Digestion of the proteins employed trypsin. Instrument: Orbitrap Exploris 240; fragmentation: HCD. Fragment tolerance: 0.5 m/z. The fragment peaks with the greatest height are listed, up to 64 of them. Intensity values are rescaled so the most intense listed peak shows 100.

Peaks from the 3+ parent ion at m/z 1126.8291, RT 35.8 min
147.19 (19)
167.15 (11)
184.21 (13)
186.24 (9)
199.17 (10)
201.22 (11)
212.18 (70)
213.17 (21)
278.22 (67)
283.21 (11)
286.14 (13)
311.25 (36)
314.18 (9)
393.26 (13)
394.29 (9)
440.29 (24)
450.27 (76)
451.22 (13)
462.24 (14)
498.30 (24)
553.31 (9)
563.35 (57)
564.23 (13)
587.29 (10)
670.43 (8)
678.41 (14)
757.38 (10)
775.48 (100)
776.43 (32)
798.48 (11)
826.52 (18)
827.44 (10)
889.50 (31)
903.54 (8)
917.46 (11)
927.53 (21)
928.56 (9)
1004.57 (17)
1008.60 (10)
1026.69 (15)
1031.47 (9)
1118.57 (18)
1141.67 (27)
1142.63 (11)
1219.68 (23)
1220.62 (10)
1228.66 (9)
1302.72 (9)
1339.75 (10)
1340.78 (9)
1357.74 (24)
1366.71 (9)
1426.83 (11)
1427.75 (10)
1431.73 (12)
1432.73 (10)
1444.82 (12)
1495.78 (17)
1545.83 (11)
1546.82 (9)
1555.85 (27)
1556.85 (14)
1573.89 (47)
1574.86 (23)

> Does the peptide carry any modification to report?
Yes. Mods: oxidation on M19.

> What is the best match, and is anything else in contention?
ISFNINHTVDSESEPNVEM(+15.99)TNDNPDIGDMK [99%]

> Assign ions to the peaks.
147.19 = y1, 201.22 = b2, 278.22 = y2, 393.26 = y3, 450.27 = y4, 451.22 = y4 iso1, 462.24 = b4, 563.35 = y5, 564.23 = y5 iso1, 678.41 = y6, 757.38 = y7-H2O, 775.48 = y7, 776.43 = y7 iso1, 826.52 = b7, 827.44 = b7 iso1, 889.50 = y8, 903.54 = y16++, 927.53 = b8, 928.56 = b8 iso1, 1004.57 = y9, 1008.60 = b9-H2O, 1026.69 = b9, 1118.57 = y10, 1141.67 = b10, 1142.63 = b10 iso1, 1219.68 = y11, 1220.62 = y11 iso1, 1228.66 = b11, 1302.72 = b23++, 1339.75 = b12-H2O, 1340.78 = b12-H2O iso1, 1357.74 = b12, 1366.71 = y12, 1426.83 = b13-H2O, 1444.82 = b13, 1495.78 = y13, 1545.83 = a14, 1555.85 = b14-H2O, 1556.85 = b14-H2O iso1, 1573.89 = b14, 1574.86 = b14 iso1

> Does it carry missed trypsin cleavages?
Zero missed sites.